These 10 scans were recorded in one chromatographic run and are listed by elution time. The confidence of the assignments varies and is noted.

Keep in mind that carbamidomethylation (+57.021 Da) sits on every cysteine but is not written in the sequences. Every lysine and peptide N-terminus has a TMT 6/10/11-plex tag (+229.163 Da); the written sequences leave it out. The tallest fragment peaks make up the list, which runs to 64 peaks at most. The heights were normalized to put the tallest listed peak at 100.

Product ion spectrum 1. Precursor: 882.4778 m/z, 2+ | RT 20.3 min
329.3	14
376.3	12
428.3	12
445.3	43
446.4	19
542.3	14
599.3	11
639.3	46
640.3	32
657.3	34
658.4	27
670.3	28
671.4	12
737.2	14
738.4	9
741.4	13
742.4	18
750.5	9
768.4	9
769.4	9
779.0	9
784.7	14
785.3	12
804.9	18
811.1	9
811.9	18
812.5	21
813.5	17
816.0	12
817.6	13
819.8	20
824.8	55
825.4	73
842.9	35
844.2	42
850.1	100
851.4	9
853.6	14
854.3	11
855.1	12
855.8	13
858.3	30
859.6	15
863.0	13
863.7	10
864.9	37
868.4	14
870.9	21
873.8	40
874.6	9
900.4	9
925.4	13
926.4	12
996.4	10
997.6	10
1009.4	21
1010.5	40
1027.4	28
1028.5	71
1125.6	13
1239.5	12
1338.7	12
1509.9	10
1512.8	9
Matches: {"VVNGAAAS(+79.97)QPPSK": 0.50, "VVNGAAASQPPS(+79.97)K": 0.45}
Ion assignments, assuming the first:
- b1, 329.3
- y1, 376.3
- b2, 428.3
- y2-H2O, 445.3
- b3, 542.3
- b4, 599.3
- y4-H2O, 639.3
- y4, 657.3
- b5, 670.3
- b5 M+1, 671.4
- b6, 741.4
- y5-NH3, 768.4
- y5, 785.3
- b7, 812.5
- y6-H3PO4, 854.3
- precursor-H2O 2+, 873.8
- y7-H3PO4, 925.4
- y8-H3PO4, 996.4
- b9-H3PO4, 1009.4

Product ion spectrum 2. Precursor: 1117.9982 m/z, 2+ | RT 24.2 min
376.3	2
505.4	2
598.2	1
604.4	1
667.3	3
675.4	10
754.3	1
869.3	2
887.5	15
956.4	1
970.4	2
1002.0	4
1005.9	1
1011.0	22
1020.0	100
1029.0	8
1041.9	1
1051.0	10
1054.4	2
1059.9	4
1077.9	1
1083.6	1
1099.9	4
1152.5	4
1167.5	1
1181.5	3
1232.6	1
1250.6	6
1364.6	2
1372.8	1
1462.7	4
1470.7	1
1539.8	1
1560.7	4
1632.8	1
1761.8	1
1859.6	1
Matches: {"SSGHS(+79.97)SSELS(+79.97)PDAVEK": 0.85}
Modifications: phosphorylation on S5 and phosphorylation on S10
Explained intensity: 25%
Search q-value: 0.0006
Ion assignments:
- y2, 505.4
- y3, 604.4
- b5-H3PO4, 667.3
- y4, 675.4
- b6-H3PO4, 754.3
- y6, 887.5
- b8-H3PO4, 970.4
- y7, 1054.4
- b9-H3PO4, 1083.6
- b9, 1181.5
- b10-H3PO4, 1250.6
- y11-H3PO4, 1372.8
- b12-H3PO4, 1462.7
- y12-H3PO4, 1539.8
- b12, 1560.7
- b14-H3PO4, 1632.8
- b15-H3PO4, 1761.8

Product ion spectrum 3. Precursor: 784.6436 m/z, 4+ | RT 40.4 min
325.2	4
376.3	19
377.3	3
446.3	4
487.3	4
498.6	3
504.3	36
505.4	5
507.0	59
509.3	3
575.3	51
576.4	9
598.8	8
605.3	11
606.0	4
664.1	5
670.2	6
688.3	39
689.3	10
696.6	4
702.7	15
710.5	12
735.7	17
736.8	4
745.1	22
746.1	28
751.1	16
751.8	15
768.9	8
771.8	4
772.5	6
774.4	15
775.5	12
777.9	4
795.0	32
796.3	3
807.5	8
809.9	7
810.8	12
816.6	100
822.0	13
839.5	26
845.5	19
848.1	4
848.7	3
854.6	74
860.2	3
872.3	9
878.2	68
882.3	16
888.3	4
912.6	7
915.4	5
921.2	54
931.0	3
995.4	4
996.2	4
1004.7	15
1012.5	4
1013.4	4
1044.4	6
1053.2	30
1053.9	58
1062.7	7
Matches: {"TDSQSVRHS(+79.97)PIAPSS(+79.97)PSPQVLAQK": 0.45, "TDS(+79.97)QSVRHSPIAPSS(+79.97)PSPQVLAQK": 0.20, "TDSQSVRHS(+79.97)PIAPS(+79.97)SPSPQVLAQK": 0.10, "TDSQS(+79.97)VRHSPIAPSS(+79.97)PSPQVLAQK": 0.10}
Ion assignments, assuming the first:
- y1, 376.3
- y1 M+1, 377.3
- b2, 446.3
- y2-NH3, 487.3
- y2, 504.3
- y7 2+, 507.0
- y3, 575.3
- y3 M+1, 576.4
- y9 2+, 598.8
- b9-H3PO4 2+, 605.3
- y4, 688.3
- y4 M+1, 689.3
- b10 2+ or b17-H2O 3+, 702.7
- b11-H3PO4 2+, 710.5
- b12-H3PO4 2+, 746.1
- y12 2+, 774.4
- b12 2+, 795.0
- y13 2+, 809.9
- b21-H3PO4 3+, 822.0
- b21 3+, 854.6
- b22 3+ or b14-H2O 2+, 878.2
- b15-H3PO4 2+ or b23 3+, 921.2
- y7, 1012.5
- b17-H3PO4 2+, 1013.4

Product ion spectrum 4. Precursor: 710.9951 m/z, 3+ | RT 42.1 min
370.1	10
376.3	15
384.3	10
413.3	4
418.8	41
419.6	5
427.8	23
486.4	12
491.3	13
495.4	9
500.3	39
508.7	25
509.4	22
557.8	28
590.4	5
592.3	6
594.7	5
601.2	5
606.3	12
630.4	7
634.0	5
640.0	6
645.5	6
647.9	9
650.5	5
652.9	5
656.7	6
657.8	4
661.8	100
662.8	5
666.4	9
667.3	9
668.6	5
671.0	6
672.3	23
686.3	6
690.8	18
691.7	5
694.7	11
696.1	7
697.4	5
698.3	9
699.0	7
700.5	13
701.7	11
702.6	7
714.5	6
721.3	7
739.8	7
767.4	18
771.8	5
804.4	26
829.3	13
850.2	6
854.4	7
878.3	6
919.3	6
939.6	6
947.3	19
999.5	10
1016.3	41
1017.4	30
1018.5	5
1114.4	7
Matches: {"LTWHSYPS(+79.97)EDDDK": 0.90, "LTWHS(+79.97)YPSEDDDK": 0.05}
Modifications: phosphorylation on S8
Explained intensity: 30%
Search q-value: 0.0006
Ion assignments, assuming the first:
- y1, 376.3
- b4 2+, 384.3
- b5 2+, 427.8
- y2, 491.3
- b6-H2O 2+ or y6-H2O 2+, 500.3
- b7 2+ or y7 2+, 557.8
- y8-H3PO4 2+, 590.4
- b8-H3PO4 2+, 592.3
- y3, 606.3
- b3, 630.4
- y9-H3PO4 2+, 634.0
- b9-H3PO4 2+, 656.7
- b10-H3PO4 2+, 714.5
- y4, 721.3
- b4, 767.4
- b11-H3PO4 2+, 771.8
- b12-H3PO4 2+, 829.3
- b5, 854.4
- b12 2+, 878.3
- b6-H2O, 999.5
- y7, 1114.4

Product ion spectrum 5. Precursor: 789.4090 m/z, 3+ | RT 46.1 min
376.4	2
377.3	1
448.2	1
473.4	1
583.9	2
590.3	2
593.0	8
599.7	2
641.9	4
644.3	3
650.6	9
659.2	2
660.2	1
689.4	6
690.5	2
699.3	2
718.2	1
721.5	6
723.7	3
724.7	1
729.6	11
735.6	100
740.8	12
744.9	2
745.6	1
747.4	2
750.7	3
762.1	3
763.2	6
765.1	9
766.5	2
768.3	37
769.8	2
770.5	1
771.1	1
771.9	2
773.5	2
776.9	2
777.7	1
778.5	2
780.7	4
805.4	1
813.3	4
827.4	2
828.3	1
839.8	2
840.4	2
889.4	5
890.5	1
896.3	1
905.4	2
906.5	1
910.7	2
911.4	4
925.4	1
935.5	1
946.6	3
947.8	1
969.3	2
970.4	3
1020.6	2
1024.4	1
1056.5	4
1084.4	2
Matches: {"M(+15.99)APVPLDDSNRPAS(+79.97)LTK": 0.95}
Modifications: oxidation on M1 and phosphorylation on S14
Explained intensity: 13%
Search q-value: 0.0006
Ion assignments:
- y1, 376.4
- y3, 590.3
- y9-H3PO4 2+, 593.0
- y9 2+, 641.9
- b4, 644.3
- y10-H3PO4 2+, 650.6
- b11 2+, 721.5
- y6-H3PO4, 827.4
- y16-H3PO4 2+, 946.6

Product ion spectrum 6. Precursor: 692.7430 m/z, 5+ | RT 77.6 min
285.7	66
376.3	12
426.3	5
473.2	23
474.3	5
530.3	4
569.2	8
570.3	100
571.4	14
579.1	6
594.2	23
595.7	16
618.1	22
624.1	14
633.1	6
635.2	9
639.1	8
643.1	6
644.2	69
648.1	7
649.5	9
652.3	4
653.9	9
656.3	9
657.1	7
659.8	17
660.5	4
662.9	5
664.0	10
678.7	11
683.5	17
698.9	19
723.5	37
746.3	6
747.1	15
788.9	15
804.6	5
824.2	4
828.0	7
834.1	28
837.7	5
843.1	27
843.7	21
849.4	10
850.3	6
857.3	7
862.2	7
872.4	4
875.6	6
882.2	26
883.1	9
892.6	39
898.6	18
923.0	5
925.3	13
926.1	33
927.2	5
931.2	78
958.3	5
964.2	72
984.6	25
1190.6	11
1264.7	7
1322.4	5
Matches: {"ENGFSS(+79.97)PPQIKDEPEDDGYFVPPK": 0.65, "ENGFS(+79.97)SPPQIKDEPEDDGYFVPPK": 0.20}
Ion assignments, assuming the first:
- y3 2+, 285.7
- y1, 376.3
- y2 or b2, 473.2
- b3, 530.3
- y3, 570.3
- y3 M+1, 571.4
- y4-NH3, 652.3
- b5-H2O, 746.3
- y11 2+, 747.1
- y18 3+, 843.7
- b6, 931.2
- b13 2+, 984.6
- b19 2+, 1322.4

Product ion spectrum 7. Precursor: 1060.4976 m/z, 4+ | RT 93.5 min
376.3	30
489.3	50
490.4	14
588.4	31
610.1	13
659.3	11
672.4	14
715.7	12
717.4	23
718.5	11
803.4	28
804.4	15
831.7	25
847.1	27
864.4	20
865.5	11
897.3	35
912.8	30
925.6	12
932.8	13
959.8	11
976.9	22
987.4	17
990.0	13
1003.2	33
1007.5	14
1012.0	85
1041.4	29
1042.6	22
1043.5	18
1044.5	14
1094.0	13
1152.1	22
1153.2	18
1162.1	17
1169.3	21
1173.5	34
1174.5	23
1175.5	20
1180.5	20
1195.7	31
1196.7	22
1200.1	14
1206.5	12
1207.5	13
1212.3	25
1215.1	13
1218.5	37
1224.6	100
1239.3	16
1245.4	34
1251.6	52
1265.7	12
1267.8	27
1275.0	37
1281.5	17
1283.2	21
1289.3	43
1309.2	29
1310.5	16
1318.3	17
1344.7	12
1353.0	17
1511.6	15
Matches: {"Y(+79.97)GSLNSLESTSSSGIGSYSTQMSGTDNPEQFEVLK": 0.40, "YGS(+79.97)LNSLESTSSSGIGSYSTQMSGTDNPEQFEVLK": 0.15, "YGSLNS(+79.97)LESTSSSGIGSYSTQMSGTDNPEQFEVLK": 0.15}
Ion assignments, assuming the first:
- y1, 376.3
- y2, 489.3
- y2 M+1, 490.4
- y3, 588.4
- y8 2+, 610.1
- y4, 717.4
- y4 M+1, 718.5
- y12 2+, 803.4
- y13 2+, 847.1
- y5, 864.4
- y5 M+1, 865.5
- b19 2+, 1094.0
- y18 2+, 1152.1
- b8, 1173.5
- b8 M+1, 1174.5
- y19 2+, 1195.7
- y20-H2O 2+, 1215.1
- y8, 1218.5
- y22 2+, 1309.2
- y23 2+, 1353.0
- b27 2+, 1511.6

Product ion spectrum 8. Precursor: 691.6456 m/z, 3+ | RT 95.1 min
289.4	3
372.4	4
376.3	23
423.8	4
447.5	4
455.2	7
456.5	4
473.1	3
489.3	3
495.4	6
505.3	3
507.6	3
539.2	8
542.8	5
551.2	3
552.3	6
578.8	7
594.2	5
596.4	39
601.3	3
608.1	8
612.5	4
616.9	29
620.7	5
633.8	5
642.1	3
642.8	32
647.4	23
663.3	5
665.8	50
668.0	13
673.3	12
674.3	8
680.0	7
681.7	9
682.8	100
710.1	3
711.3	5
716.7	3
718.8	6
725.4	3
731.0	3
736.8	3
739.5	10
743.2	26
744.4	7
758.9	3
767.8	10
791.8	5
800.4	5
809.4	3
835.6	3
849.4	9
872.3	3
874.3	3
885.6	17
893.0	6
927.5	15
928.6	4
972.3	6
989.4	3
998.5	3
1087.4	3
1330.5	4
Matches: {"LIS(+79.97)WYDNEFGYSNR": 0.99}
Modifications: phosphorylation on S3
Explained intensity: 39%
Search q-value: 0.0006
Ion assignments:
- y3, 376.3
- y4, 539.2
- y9 2+, 551.2
- b7-H3PO4 2+, 552.3
- y5, 596.4
- b7 2+, 601.3
- b8-H3PO4 2+, 616.9
- b8 2+, 665.8
- b4-H3PO4, 711.3
- b10-H3PO4 2+, 718.8
- y6-H2O, 725.4
- b9 2+, 739.5
- y6, 743.2
- b10 2+, 767.8
- b11 2+, 849.4
- y7, 872.3
- b12 2+, 893.0
- b6, 1087.4
- b8, 1330.5

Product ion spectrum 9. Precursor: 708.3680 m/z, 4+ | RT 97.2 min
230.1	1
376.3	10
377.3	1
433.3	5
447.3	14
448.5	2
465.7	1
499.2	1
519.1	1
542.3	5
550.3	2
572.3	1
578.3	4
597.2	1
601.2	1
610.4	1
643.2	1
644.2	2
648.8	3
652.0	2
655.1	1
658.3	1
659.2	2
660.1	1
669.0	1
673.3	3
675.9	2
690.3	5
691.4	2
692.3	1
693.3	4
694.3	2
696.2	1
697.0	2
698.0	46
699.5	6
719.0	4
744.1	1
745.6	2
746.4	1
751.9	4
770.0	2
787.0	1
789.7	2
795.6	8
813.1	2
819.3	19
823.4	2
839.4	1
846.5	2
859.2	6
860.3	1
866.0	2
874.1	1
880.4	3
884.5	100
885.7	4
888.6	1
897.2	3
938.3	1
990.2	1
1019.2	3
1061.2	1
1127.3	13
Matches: {"SS(+79.97)ILLDVKPWDDETDMAK": 0.55, "S(+79.97)SILLDVKPWDDETDMAK": 0.40}
Ion assignments, assuming the first:
- y1, 376.3
- y1 M+1, 377.3
- y2, 447.3
- y3, 578.3
- b8-H3PO4 2+, 648.8
- y4, 693.3
- y4 M+1, 694.3
- y10 2+, 719.0
- a5, 795.6
- b5, 823.4
- b13 2+, 1019.2
- b15 2+, 1127.3

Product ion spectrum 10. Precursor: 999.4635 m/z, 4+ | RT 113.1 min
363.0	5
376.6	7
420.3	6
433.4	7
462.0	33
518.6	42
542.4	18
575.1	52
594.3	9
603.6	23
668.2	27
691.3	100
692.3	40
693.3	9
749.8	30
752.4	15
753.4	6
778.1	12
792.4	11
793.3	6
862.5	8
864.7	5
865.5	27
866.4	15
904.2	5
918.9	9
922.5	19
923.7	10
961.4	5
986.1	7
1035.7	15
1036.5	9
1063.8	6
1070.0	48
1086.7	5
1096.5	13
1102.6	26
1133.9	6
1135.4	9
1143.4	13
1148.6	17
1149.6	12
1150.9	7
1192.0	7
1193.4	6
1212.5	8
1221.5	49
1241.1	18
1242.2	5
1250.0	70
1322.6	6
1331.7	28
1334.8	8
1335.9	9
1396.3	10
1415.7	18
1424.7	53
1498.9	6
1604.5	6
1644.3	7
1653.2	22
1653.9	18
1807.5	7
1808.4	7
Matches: {"VVNPLIGLLGEYGGDS(+79.97)DYEEEEEEEQTPPPQPR": 0.45, "VVNPLIGLLGEYGGDSDY(+79.97)EEEEEEEQTPPPQPR": 0.20, "VVNPLIGLLGEYGGDSDYEEEEEEEQT(+79.97)PPPQPR": 0.20}
Ion assignments, assuming the first:
- b6 2+, 433.4
- b7 2+, 462.0
- b3, 542.4
- b9 2+, 575.1
- y5, 594.3
- y6, 691.3
- y6 M+1, 692.3
- b5, 752.4
- b5 M+1, 753.4
- b13 2+, 778.1
- y7, 792.4
- y7 M+1, 793.3
- b6, 865.5
- b6 M+1, 866.4
- b7, 922.5
- b7 M+1, 923.7
- b8, 1035.7
- b8 M+1, 1036.5
- b18 2+, 1086.7
- y18 2+, 1135.4
- y19-H3PO4 2+, 1143.4
- b9, 1148.6
- b9 M+1, 1149.6
- y20-NH3 2+ or y20-H2O 2+, 1212.5
- b11, 1334.8
- b27 2+, 1653.2

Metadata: Organism(s): Homo sapiens. Experimental condition: strain: HEK293T; material: cells; extract: phosphopeptide enrichment (Fe-NTA); fraction: 6. The proteins were cleaved with trypsin. The measurements used Orbitrap Fusion Lumos as the mass spectrometer and CID for fragmentation. The fragment scans are low resolution (about ±0.5 m/z).